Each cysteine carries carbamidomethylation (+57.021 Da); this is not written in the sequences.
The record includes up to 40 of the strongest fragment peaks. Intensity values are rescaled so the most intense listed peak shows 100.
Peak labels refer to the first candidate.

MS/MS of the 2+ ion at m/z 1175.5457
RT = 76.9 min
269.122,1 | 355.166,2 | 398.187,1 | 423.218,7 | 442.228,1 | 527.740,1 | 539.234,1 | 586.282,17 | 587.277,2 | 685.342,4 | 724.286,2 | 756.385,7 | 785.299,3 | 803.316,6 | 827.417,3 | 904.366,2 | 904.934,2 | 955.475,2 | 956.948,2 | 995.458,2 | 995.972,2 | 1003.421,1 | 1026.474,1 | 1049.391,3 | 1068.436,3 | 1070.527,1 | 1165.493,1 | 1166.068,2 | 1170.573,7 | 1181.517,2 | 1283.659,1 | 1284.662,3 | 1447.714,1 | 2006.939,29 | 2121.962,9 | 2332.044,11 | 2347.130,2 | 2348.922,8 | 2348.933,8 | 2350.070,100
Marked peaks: y3 423.218; y4 586.282; y5 685.342; PTNM[+15.9949]TY internal 724.286; y6 756.385; b7-H2O 785.299; b7 803.316; y7 827.417; b8 904.366; y15^2 904.934; y8 955.475; y17-NH3^2 995.458; b9-CH4SO 1003.421; y10 1170.573; y11 1283.659; y17 2006.939; y18 2121.962; prec 2350.070
Candidates, best first:
  DLDPTNM[+15.9949]TYITNQAAVYFEK (99%)
Modifications: oxidation on M7
Precursor mass error: -2.8 ppm
Backbone bonds with an ion: 13 of 19
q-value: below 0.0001
Residues the ladder does not order: D1-L2, P4-T5, N6-M7, T11-N12, F18-K20

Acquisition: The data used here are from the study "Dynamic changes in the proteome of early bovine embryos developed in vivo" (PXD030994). Species of origin: Bos taurus. The study follows proteome changes across preimplantation development of bovine embryos produced in vivo in superovulated, inseminated donor cows. Pools of embryos at successive stages (8-12 cell, morula, compact morula, blastocyst in these runs) were compared by label-free spectral counting, with pairwise comparisons between consecutive stages. Sample conditions: strain: Holstein (donor dams); material: pooled embryos; setting: developed in vivo; time: blastocyst. Proteins were subjected to digestion with trypsin. The spectra were recorded on timsTOF Pro.